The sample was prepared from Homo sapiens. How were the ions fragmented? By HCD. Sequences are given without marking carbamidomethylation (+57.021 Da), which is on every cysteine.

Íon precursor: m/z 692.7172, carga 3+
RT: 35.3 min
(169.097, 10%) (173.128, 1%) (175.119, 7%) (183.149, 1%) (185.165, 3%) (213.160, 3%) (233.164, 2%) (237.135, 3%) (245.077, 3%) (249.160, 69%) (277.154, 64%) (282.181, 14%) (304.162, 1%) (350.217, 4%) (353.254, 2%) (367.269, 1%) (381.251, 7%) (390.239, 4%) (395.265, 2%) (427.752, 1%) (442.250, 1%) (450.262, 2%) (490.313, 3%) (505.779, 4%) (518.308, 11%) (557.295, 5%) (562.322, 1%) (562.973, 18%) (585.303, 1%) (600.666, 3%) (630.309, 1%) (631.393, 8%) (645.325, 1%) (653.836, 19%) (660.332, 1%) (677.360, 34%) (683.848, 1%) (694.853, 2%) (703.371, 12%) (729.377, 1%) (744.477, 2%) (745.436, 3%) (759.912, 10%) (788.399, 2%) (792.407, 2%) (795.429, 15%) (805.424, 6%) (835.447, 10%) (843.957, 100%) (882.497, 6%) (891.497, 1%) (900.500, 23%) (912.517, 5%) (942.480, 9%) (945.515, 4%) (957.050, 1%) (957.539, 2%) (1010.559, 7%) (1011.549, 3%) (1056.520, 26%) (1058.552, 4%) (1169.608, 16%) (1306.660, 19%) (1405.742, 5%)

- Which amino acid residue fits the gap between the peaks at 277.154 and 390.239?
  They sit 113.085 apart, and that matches leucine or isoleucine (L/I) (residue mass 113.084).

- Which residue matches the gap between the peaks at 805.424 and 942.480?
  That is a gap of 137.056, so it matches histidine (H) (residue mass 137.059).

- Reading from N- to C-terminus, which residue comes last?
  Arginine, symbol R.

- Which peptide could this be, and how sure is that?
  {"YLLPAIVHINHQPYLER": 0.99}

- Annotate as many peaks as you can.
  int PA = 169.10; y1 = 175.12; int IV-CO = 185.17; int IV = 213.16; int VH = 237.14; a2 = 249.16; b2 = 277.15; int LPA = 282.18; y2 = 304.16; int IVH = 350.22; int PAIV = 381.25; b3 = 390.24; int LLPA = 395.27; int PAIVH = 518.31; y14+++ = 562.97; y9++ = 585.30; y15+++ = 600.67; int PAIVHI = 631.39; y10-NH3++ = 645.33; y10++ = 653.84; y5-NH3 = 660.33; y5 = 677.36; y11-NH3++ = 694.85; y11++ = 703.37; y12++ = 759.91; y6-NH3 = 788.40; y13++ = 795.43; y6 = 805.42; y14-NH3++ = 835.45; y14++ = 843.96; y15-H2O++ = 891.50; y15++ = 900.50; y7 = 942.48; y16++ = 957.05; y8 = 1056.52; y9 = 1169.61; y10 = 1306.66; y11 = 1405.74